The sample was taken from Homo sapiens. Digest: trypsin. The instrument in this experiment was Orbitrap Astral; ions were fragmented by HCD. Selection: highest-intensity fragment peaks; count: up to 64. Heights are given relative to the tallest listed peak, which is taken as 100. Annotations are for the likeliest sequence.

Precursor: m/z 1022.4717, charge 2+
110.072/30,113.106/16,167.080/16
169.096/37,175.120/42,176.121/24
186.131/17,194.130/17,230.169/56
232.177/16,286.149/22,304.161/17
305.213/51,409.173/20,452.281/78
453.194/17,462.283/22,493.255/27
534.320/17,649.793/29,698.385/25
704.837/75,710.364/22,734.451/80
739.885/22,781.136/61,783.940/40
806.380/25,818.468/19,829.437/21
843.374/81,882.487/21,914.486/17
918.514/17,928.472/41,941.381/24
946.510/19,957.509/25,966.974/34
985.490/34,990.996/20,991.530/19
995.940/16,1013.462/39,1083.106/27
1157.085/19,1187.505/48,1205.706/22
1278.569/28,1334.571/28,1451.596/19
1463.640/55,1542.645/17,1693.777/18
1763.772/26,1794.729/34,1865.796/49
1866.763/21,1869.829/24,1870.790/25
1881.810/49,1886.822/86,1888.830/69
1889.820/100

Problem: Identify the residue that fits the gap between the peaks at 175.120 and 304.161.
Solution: Between the peaks lies a gap of 129.041, matching glutamate (E), for which the residue mass is 129.043.

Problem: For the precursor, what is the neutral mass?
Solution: Applying (m/z − 1.00728) × 2 yields 2042.929 Da.

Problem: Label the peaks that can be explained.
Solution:
m/z 175.120: y1
m/z 304.161: y2
m/z 843.374: y7
m/z 1187.505: y10
m/z 1334.571: y11
m/z 452.281: b1
m/z 710.364: b3
m/z 985.490: b5
m/z 806.380: b11++
m/z 1869.829: b13
m/z 286.149: y2-H2O
m/z 941.381: y8-NH3
m/z 1013.462: precursor-H2O++
m/z 110.072: imm H
m/z 305.213: whole tag

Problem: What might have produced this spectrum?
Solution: [TMTpro]-FEEFQTDMAAHEER, 99%